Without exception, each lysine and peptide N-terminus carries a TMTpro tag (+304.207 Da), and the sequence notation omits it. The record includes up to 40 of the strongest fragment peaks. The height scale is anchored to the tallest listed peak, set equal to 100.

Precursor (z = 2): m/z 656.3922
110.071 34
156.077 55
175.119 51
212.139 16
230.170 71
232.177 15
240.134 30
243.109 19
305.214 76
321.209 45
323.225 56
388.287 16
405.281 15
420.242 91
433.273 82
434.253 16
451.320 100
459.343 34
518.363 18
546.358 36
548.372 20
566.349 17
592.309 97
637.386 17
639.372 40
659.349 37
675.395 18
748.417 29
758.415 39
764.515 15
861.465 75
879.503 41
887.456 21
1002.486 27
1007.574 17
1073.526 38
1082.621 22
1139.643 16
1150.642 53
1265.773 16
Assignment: AGELADK [weak, 45%]; alternatively AGLEADK [very weak, 35%]; alternatively other [very weak, 20%]
These differ by one swap of neighbours.
Observed mass: 1310.770 Da
Assigned peaks for the first candidate:
y1+ 451.32
b2+ 433.27
intact tag 305.21
b6+ 861.47
y5+ 879.50
b4+ 675.40
y3+ 637.39
y2+ 566.35
a2+ 405.28

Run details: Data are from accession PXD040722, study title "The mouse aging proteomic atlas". Species sampled: Mus musculus. Digestion was done with trypsin. For these measurements the instrument was Orbitrap Fusion Lumos.